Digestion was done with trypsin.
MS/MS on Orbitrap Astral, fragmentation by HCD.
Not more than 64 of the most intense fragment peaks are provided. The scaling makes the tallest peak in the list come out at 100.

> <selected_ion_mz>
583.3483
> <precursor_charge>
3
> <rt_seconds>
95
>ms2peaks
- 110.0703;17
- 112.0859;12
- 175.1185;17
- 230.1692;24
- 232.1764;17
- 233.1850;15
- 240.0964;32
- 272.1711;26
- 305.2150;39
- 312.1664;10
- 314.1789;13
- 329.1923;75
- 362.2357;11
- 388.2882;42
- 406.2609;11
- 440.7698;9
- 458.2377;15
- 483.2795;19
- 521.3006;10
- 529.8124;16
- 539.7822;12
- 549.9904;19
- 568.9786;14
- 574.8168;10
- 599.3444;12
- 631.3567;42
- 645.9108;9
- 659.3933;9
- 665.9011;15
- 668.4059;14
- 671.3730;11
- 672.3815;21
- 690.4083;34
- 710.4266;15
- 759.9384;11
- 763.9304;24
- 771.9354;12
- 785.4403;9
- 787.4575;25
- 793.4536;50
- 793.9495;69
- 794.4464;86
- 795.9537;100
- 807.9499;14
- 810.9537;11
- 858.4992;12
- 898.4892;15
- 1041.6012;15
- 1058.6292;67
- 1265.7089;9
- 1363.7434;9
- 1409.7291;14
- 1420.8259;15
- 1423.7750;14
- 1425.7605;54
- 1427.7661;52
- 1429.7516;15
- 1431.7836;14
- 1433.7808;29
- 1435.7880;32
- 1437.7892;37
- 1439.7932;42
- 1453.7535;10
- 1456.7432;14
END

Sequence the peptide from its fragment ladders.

The precursor at m/z 583.3483, charge 3+, has a neutral mass of 1747.023 Da.

y ions, from the C-terminus, starting at water plus a proton (19.018):
y1 175.1185: +156.1007 = R
y2 272.1711: +97.0526 = P
y3 329.1923: +57.0212 = G
y4 458.2377: +129.0454 = E
y 1058.6292: +600.3915 = residues not identified by this step
Subtract the last y ion from the whole peptide (MH+): 689.40 = residues not identified by this step

The b series goes from the N-terminus, and its starting value is a proton (1.007):
b 690.4083: +689.4010 = residues not identified by this step
b 787.4575: +97.0492 = P
b 858.4992: +71.0417 = A

Between the cleavages of b 858.4992 and y 458.2377, by the precursor mass: 432.30 = K(+304.21)

The steps fix <689.4010>PAK[TMTpro]EGPR, where a mass stands for residues that they leave open.

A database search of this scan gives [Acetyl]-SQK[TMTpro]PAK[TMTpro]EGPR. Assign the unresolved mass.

The gap of 689.4010 is [Acetyl]-SQK[TMTpro], calculated 689.403.
Its calculated mass is 1747.024 Da, and the precursor gives 1747.023.

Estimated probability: 99%
Ions assigned:
ion	m/z
y1	175.1185
y2	272.1711
y3	329.1923
y4	458.2377
y7	1058.6292
y7^2	529.8124
b3	690.4083
b4	787.4575
b5	858.4992
b6^2	645.9108
b7^2	710.4266
y3-NH3	312.1664
y7-NH3	1041.6012
y7-NH3^2	521.3006
b2-H2O	240.0964
R-NH3 immonium	112.0859
intact tag	305.2150